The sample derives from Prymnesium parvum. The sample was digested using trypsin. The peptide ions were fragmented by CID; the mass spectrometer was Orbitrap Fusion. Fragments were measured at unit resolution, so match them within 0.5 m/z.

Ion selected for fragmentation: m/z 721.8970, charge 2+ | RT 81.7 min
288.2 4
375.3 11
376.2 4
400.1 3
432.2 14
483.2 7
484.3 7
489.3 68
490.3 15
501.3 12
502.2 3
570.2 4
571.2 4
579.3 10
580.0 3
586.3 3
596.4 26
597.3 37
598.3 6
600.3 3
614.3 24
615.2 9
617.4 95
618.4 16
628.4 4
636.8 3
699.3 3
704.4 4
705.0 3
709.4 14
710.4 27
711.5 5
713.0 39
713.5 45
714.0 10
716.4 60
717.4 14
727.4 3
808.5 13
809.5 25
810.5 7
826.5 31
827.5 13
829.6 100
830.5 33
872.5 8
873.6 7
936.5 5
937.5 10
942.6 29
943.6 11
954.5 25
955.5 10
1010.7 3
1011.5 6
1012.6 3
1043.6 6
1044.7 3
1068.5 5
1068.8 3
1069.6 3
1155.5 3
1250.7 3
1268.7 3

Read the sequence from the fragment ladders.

The precursor m/z of 721.8970 at charge 2+ translates to a neutral mass of 1441.779 Da.

The y ions, taken from the C-terminus, build up from water plus a proton (19.018):
y2 288.2: +269.2 = a gap that may be L/I + R (this step gives no order)
y3 375.3: +87.1 = S
y4 432.2: +56.9 = G
y5 489.3: +57.1 = G
y6 617.4: +128.1 = K/Q
y7 716.4: +99.0 = V
y8 829.6: +113.2 = L/I
y9 942.6: +113.0 = L/I
y10 1043.6: +101.0 = T
Final y -> MH+: 399.2 = residues not identified by this step

The b ladder begins at 1.007 (a proton) and is read from the N-terminus:
b? 400.1: +399.1 = residues not identified by this step
b? 501.3: +101.2 = T
b? 614.3: +113.0 = L/I
b? 727.4: +113.1 = L/I
b? 826.5: +99.1 = V
b? 954.5: +128.0 = K/Q
b? 1011.5: +57.0 = G
b? 1068.5: +57.0 = G
b? 1155.5: +87.0 = S
b? 1268.7: +113.2 = L/I
From: last b ion; to: whole peptide (MH+ - H2O); difference: 156.1 = R

Reading, N- to C-terminus: [gap 399.1]TLLV(K/Q)GGSLR (unresolved stretches are given as masses). Mass does not tell L from I, so L stands for either.

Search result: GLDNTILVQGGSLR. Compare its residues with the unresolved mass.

399.1 = GLDN (calculated 399.175)
The whole peptide comes to 1441.789 Da, against 1441.779 measured.

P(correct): 99%
Assignments: 288.2 -> y2 +LR, 375.3 -> y3 +S, 432.2 -> y4 +G, 489.3 -> y5 +G, 617.4 -> y6 +Q, 716.4 -> y7 +V, 829.6 -> y8 +L, 942.6 -> y9 +I, 1043.6 -> y10 +T, 579.3 -> y11 2+ +N, 636.8 -> y12 2+ +D, 400.1 -> b4, 501.3 -> b5 +T, 614.3 -> b6 +I, 727.4 -> b7 +L, 826.5 -> b8 +V, 954.5 -> b9 +Q, 1011.5 -> b10 +G, 1068.5 -> b11 +G, 1155.5 -> b12 +S, 1268.7 -> b13 +L, 600.3 -> y6-NH3, 483.2 -> b5-H2O, 484.3 -> b5-NH3, 596.4 -> b6-H2O, 597.3 -> b6-NH3, 709.4 -> b7-H2O, 710.4 -> b7-NH3, 808.5 -> b8-H2O, 809.5 -> b8-NH3, 936.5 -> b9-H2O, 937.5 -> b9-NH3, 1250.7 -> b13-H2O, 586.3 -> a6, 713.0 -> parent-H2O 2+, 376.2 -> y3 isotope, 490.3 -> y5 isotope, 502.2 -> b5 isotope, 598.3 -> b6-NH3 isotope, 615.2 -> b6 isotope, 618.4 -> y6 isotope, 711.5 -> b7-NH3 isotope, 717.4 -> y7 isotope, 810.5 -> b8-NH3 isotope, 827.5 -> b8 isotope, 830.5 -> y8 isotope, 943.6 -> y9 isotope, 955.5 -> b9 isotope, 1012.6 -> b10 isotope, 1044.7 -> y10 isotope